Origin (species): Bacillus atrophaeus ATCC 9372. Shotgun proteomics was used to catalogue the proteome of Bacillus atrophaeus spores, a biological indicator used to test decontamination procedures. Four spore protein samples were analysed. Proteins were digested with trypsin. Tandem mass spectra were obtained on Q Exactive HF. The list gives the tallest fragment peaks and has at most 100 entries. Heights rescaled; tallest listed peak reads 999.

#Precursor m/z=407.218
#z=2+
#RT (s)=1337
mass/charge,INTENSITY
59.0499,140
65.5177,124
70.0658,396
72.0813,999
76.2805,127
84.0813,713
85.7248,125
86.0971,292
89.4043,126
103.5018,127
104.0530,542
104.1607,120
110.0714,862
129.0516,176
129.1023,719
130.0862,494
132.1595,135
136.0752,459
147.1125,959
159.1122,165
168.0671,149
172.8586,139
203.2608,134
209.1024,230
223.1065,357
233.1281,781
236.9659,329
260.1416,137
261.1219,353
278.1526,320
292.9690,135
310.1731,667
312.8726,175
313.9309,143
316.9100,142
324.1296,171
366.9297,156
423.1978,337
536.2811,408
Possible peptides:
- HADVLMK (99%)
Modifications: none | Formula: C35H60N10O10S | Bond coverage: 5 of 6 | Stretches of unproven order: H1-A2
Identified fragments: 72.0813 -> imm. V; 84.0813 -> imm. K-17; 86.0971 -> imm. L/I; 104.0530 -> imm. M; 110.0714 -> imm. H; 129.1023 -> y1-18; 130.0862 -> y1-17; 147.1125 -> y1; 209.1024 -> b2; 260.1416 -> y2-18; 278.1526 -> y2; 324.1296 -> b3; 423.1978 -> b4; 536.2811 -> b5